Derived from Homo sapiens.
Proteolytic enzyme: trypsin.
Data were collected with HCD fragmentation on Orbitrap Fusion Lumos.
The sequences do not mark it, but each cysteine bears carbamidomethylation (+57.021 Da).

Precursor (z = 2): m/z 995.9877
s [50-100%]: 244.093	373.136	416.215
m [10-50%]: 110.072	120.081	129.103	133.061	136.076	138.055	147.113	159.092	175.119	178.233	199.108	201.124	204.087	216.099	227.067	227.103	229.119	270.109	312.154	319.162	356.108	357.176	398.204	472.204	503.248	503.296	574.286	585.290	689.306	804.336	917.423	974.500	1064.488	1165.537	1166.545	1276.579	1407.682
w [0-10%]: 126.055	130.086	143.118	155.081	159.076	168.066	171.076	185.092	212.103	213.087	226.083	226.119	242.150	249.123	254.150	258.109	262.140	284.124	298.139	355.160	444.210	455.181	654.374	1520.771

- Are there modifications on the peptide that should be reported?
  Negative.

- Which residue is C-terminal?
  That is lysine (K).

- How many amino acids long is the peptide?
  The peptide is 18 residues long.

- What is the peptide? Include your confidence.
  1) DQEVLLQTFLDDASPGDK	0.99

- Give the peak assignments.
  y4 = 416.215; b3 = 373.136; b2 = 244.093; Imm-F = 120.081; b4 = 472.204; y5 = 503.248; y1-H2O = 129.103; int EV-CO = 201.124; int EV = 229.119; b3-NH3 = 356.108; int PGD = 270.109; b2-NH3 = 227.067; y6 = 574.286; y7 = 689.306; y1 = 147.113; b5 = 585.290; y8 = 804.336; y11 = 1165.537; y4-H2O = 398.204; a2 = 216.099; y9 = 917.423; y3 = 319.162; y12-NH3 = 1276.579; int QEV = 357.176; y10 = 1064.488; int QE = 258.109; a4 = 444.210; y2 = 262.140; b4-NH3 = 455.181; int AS = 159.076; b2-H2O = 226.083; y1-NH3 = 130.086; int PG = 155.081; int TF = 249.123; int SP = 185.092; int LQ = 242.150